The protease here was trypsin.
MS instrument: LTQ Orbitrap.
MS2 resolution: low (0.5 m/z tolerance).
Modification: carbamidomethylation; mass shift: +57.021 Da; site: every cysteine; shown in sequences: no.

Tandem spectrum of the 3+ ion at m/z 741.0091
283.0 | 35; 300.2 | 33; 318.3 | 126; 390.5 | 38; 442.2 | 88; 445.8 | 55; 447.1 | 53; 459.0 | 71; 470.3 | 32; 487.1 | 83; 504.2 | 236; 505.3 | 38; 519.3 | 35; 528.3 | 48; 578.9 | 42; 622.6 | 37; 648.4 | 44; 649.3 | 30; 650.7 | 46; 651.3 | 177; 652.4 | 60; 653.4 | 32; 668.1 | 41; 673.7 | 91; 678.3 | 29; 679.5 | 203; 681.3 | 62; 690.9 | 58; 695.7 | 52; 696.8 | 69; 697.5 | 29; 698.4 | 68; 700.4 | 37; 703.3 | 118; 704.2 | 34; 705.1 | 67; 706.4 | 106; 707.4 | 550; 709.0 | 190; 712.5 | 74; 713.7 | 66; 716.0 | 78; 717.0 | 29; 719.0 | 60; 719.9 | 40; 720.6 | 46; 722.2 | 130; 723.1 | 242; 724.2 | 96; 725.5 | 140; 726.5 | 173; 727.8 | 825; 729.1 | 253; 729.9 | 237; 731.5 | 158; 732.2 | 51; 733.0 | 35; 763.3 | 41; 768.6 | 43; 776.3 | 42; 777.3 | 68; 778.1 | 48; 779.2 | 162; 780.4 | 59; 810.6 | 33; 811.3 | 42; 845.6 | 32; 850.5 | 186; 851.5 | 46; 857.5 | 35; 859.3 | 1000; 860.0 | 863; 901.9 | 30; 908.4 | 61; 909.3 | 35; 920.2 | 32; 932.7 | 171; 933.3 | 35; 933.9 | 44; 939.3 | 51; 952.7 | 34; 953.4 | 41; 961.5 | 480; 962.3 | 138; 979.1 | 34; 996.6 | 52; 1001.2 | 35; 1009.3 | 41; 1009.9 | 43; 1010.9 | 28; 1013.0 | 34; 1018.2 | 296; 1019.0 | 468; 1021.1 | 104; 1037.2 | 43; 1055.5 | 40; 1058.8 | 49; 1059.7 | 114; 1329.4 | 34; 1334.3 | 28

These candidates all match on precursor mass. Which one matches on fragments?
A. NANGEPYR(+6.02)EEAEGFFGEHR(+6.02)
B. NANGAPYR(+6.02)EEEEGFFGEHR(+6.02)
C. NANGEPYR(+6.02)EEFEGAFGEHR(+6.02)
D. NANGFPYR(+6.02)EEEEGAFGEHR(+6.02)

D = NANGFPYR(+6.02)EEEEGAFGEHR(+6.02). Matching the b and y ions to the spectrum gives 17 for A, 14 for B, 19 for C and 22 for D.

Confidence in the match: 0.99
Peak annotations: 318.3: y2; 504.2: y4 or b5; 528.3: b9^2; 651.3: y5; 652.4: y5 isotope; 679.5: y17^3; 703.3: y18^3; 722.2: b12^2; 850.5: b15-H2O^2 or y14-H2O^2; 859.3: y14^2 or b15^2; 961.5: y16^2; 1018.2: y17^2; 1021.1: b18^2; 1055.5: b9